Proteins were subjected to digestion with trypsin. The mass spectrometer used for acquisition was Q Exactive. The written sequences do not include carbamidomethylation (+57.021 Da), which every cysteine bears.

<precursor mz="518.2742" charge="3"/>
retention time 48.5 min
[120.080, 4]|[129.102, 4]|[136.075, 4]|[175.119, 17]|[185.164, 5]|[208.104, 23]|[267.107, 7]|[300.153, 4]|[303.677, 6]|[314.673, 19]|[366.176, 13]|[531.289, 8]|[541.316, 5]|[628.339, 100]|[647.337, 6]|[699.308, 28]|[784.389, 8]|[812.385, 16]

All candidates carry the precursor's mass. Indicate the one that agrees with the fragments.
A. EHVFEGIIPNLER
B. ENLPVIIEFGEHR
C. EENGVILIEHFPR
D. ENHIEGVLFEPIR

Answer: A
Matched b and y fragment ions: 8 for A, 1 for B, 1 for C and 1 for D.

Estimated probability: 0.99
Identified fragments: Imm-F (120.080); y1 (175.119); b2 (267.107); internal EGI (300.153); y5++ (314.673); b3 (366.176); y4 (531.289); y5 (628.339); b6 (699.308); b7 (812.385)